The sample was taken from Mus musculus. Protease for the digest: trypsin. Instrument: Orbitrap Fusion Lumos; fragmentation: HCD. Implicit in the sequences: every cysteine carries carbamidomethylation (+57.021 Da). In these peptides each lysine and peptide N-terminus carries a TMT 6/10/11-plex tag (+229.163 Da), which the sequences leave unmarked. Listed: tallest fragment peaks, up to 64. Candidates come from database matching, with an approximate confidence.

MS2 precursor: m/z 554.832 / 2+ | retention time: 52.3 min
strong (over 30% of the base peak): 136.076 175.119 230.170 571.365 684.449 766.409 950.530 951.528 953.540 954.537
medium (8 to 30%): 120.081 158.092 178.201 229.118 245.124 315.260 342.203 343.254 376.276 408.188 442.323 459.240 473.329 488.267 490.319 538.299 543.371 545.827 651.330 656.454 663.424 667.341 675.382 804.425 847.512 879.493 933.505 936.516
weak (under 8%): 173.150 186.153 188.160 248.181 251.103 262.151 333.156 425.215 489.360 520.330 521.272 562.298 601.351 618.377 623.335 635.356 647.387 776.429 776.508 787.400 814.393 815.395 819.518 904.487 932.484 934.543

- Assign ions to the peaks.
  y1 at 175.119, y2 at 262.151, y3 at 425.215, y4 at 538.299, y5 at 667.341, y6 at 766.409, b1 at 343.254, b2 at 442.323, b3 at 571.365, b4 at 684.449, b5 at 847.512, b6 at 934.543, y1-NH3 at 158.092, y2-NH3 at 245.124, y3-NH3 at 408.188, y4-NH3 at 521.272, a1 at 315.260, a3 at 543.371, a4 at 656.454, a5 at 819.518, parent-H2O++ at 545.827, VE internal at 229.118, YS internal at 251.103, VEI internal at 342.203, immonium Y at 136.076, whole tag at 230.170

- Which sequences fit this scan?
  #1 IVEIYSR (confidence 0.99)